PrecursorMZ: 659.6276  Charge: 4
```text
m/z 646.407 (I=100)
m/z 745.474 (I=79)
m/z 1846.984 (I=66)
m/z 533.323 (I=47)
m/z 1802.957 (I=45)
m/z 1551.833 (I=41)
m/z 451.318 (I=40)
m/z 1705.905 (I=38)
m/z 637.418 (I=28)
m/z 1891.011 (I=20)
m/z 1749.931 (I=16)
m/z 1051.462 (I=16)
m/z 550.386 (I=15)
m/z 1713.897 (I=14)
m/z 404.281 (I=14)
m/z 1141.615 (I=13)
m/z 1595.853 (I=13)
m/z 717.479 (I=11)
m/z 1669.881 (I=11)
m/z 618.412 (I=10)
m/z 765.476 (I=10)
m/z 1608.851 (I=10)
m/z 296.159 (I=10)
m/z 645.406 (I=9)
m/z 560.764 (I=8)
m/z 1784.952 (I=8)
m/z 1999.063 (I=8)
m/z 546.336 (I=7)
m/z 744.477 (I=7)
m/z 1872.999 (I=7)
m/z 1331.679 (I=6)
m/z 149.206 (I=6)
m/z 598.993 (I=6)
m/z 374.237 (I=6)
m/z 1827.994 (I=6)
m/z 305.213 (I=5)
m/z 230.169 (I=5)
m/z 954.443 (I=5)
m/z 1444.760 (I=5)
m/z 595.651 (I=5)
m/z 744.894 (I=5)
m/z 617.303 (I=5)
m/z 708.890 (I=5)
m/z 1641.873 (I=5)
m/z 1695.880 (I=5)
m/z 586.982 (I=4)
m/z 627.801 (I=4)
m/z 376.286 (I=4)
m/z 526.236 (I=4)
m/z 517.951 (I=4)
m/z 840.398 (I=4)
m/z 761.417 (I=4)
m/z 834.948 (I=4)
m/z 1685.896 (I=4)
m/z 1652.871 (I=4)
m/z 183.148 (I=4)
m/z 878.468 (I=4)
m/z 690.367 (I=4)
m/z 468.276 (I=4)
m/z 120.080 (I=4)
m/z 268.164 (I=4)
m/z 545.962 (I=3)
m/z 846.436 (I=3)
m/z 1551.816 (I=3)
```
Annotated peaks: 451.318 -> y1 +K(+304.21); 550.386 -> y2 +V; 637.418 -> y3 +S; 765.476 -> y4 +Q; 1595.853 -> y12; 1891.011 -> y15 +PPT; 404.281 -> b1 +(+304.21)-V; 533.323 -> b2 +E; 646.407 -> b3 +L; 745.474 -> b4 +V; 1999.063 -> b16; 374.237 -> y4-H2O²⁺; 1872.999 -> y15-H2O; 376.286 -> a1; 618.412 -> a3; 717.479 -> a4; 296.159 -> int. PPT; 305.213 -> cleaved tag
Leading candidate: (+304.21)-VELVPPTPAEIPTAIQSVK(+304.21), carrying a calcium ion in place of two protons (+37.947 Da) at an undetermined site
Confidence in the match: 90%
Next best: none
Protein match: ATP synthase F(0) complex subunit g, mitochondrial (Atp5mg, Q9CPQ8)
Species: Mus musculus
Precursor neutral mass: 2634.481 Da

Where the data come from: The sample derives from Mus musculus. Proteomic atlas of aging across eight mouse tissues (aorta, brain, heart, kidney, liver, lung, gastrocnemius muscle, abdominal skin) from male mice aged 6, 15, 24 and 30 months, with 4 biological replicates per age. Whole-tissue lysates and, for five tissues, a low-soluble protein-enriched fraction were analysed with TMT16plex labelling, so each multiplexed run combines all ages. Recorded for this sample: strain: C57BL/6J; genotype: wild type; mixed in run: ages 6, 15, 24 and 30 months. Cleaved with trypsin. Tandem mass spectra were obtained on Orbitrap Fusion Lumos.